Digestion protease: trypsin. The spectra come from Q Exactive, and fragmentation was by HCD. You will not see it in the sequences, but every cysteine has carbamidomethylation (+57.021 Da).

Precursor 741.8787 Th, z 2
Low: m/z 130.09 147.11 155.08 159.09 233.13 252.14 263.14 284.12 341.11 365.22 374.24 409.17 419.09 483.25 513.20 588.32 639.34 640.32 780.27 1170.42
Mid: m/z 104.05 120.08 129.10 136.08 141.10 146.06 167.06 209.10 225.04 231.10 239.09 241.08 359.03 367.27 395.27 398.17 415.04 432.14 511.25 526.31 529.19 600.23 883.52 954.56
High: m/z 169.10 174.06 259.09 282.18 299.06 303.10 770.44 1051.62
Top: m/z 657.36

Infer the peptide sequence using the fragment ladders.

Neutral precursor mass: 1481.743 Da, from m/z 741.8787 at charge 2+.

y ladder (C-terminus first), start = water + proton (19.018):
y1 147.11: +128.09 = K
y3 374.24: +227.13 = possibly A + R, or L/I + N, or Q + V (order not shown)
y? 657.36: +283.12 = possibly P + W (order not shown)
y? 770.44: +113.08 = L/I
y? 883.52: +113.08 = L/I
y? 954.56: +71.04 = A
y? 1051.62: +97.06 = P
Interval from the last y ion to the full peptide (MH+): 431.13 = residues not identified by this step

b series, read from the N-terminus, beginning at a proton (1.007):
b1 174.06: +173.05 = M with the terminal +42.01
b2 303.10: +129.04 = E
b3 432.14: +129.04 = E
b4 529.19: +97.05 = P
b5 600.23: +71.04 = A

Result: [Acetyl]-MEEPALL<gap 283.12><gap 227.13>K, incomplete where a mass is shown. L = Leu or Ile.

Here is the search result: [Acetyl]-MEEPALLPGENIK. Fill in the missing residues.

PGE accounts for the 283.12 gap (calc. 283.117).
NI accounts for the 227.13 gap (calc. 227.127).
Total: 1481.744 Da calculated, 1481.743 Da from the precursor.

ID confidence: 0.99
Fragment ions: immonium M at 104.05, y1-H2O at 129.10, y1-NH3 at 130.09, internal PA-CO at 141.10, a1 at 146.06, y1 at 147.11, internal PG at 155.08, internal PA at 169.10, b1 at 174.06, internal EE-CO at 231.10, internal EE-H2O at 241.08, internal EE at 259.09, internal PAL at 282.18, internal PGE at 284.12, b2 at 303.10, y3 at 374.24, internal PALL at 395.27, internal PGEN at 398.17, b3 at 432.14, internal PGENI at 511.25, y10++ at 526.31, b4 at 529.19, b5 at 600.23, y6-H2O at 639.34, y6-NH3 at 640.32, y6 at 657.36, y7 at 770.44, y8 at 883.52, y9 at 954.56, y10 at 1051.62